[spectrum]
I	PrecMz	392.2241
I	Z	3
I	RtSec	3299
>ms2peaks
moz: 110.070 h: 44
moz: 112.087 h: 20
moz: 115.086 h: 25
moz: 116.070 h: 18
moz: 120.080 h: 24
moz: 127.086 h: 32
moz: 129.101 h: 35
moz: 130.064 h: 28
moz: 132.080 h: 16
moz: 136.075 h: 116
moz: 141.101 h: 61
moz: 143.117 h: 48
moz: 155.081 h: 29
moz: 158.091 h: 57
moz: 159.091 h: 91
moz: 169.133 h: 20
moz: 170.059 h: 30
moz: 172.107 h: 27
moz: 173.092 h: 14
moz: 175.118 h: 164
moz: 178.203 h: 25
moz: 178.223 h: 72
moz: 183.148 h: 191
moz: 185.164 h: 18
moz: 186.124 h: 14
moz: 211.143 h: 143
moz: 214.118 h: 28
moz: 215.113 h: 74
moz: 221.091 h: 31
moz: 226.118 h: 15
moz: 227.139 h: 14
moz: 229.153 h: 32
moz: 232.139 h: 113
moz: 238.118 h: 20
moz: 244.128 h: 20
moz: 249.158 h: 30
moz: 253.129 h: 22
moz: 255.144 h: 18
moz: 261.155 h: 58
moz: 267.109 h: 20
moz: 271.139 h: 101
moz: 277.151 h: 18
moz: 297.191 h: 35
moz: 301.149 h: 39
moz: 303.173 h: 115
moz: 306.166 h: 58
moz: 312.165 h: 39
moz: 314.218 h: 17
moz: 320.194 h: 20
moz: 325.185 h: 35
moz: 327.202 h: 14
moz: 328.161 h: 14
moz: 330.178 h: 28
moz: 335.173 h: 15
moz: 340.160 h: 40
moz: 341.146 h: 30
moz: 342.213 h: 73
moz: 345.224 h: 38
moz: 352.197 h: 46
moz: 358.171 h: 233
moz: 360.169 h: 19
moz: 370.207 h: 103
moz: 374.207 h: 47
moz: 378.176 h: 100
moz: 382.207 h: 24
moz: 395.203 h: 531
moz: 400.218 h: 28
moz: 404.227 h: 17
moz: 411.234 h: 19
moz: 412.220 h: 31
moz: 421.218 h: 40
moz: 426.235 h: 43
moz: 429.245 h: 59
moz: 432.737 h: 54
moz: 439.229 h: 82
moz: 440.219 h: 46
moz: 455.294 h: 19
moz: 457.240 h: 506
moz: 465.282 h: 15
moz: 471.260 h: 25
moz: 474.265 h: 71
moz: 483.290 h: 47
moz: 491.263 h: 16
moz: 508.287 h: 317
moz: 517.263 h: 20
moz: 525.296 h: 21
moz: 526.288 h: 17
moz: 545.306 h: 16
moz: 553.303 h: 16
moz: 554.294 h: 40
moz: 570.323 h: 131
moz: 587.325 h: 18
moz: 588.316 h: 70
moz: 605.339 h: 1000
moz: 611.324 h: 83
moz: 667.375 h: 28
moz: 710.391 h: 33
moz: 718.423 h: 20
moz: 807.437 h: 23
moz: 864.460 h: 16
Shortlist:
1. DK[GG]VIPLYGR	99%
PTMs: a diglycine remnant of ubiquitin on K2 | Molecular formula: C53H87N15O15 | Monoisotopic mass: 1173.6506 Da | Mass error: -0.1 ppm | Explained intensity: 66% | Cleavages seen: 7 of 8 | Precursor neutral mass: 1173.650 Da | Stretches of unproven order: D1-K2
Peak annotations: y1 175.118, y2 232.139, y3 395.203, y4 508.287, y5 605.339, y5++ 303.173, y6 718.423, b2 358.171, b3 457.240, b4 570.323, b5 667.375, y1-NH3 158.091, y2-NH3 215.113, y3-NH3 378.176, y4-NH3 491.263, y5-NH3 588.316, b2-H2O 340.160, b2-NH3 341.146, b3-H2O 439.229, b4-NH3++ 277.151, b5-H2O++ 325.185, a2 330.178, a3 429.245, internal-IP-CO 183.148, internal-IP 211.143, internal-YG 221.091, internal-K[GG]V-CO 314.218, internal-K[GG]V 342.213, internal-PLY 374.207, internal-K[GG]VI 455.294, imm. R-NH3 112.087, imm. Y 136.075

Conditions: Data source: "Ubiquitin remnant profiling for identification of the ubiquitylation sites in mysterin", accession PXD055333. Organism(s): Homo sapiens. The sample: strain: HEK293T; material: cells; genotype: mysterin wild type overexpression; extract: K-ε-GG ubiquitin remnant peptide enrichment. Protease for the digest: trypsin. Instrument = Orbitrap Fusion Lumos; fragmentation = HCD.